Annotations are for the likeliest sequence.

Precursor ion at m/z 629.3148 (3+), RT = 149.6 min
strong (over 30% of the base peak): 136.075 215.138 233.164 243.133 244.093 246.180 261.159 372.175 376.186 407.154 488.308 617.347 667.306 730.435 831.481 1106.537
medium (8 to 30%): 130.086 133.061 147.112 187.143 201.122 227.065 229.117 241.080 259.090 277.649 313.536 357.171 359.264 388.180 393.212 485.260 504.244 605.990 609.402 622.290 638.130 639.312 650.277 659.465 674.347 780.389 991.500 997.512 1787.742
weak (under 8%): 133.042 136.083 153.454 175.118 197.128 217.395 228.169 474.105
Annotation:
- y1, 147.112
- y2, 246.180
- y3, 359.264
- y4, 488.308
- y5, 617.347
- y6, 730.435
- y7, 831.481
- y8, 991.500
- y9, 1106.537
- b2, 261.159
- b3, 376.186
- b4, 504.244
- b5, 667.306
- b6, 780.389
- y1-17, 130.086
- y2-18, 228.169
- b5-17, 650.277
- a2, 233.164
- a5, 639.312
- internal TL-28, 187.143
- internal TL-18, 197.128
- internal LD-28, 201.122
- internal TL, 215.138
- internal LD, 229.117
- internal EE-18, 241.080
- internal LE, 243.133
- internal DQ, 244.093
- internal EE, 259.090
- internal LEE, 372.175
- internal DQY, 407.154
- internal LEEL, 485.260
- Imm-C(cam), 133.042
- Imm-Y, 136.075
Assignment: FLDQYLDC[+57.0215]TLEELVK
Confidence: 99%
PTMs: carbamidomethylation on C8; Theoretical neutral mass: 1884.9179 Da; Precursor error: +2.5 ppm; Explained intensity: 86%; Bonds covered: 13 of 14; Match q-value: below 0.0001; Precursor neutral mass: 1884.923 Da; Stretches of unproven order: F1-L2

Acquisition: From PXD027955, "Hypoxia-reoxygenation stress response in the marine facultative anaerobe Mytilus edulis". Sampled organism(s): Mytilus edulis. Experimental condition: material: digestive gland mitochondria; extract: phosphoprotein enrichment; treatment: normoxic control. Cleavage enzyme: trypsin. Tandem mass spectra were obtained on Q Exactive.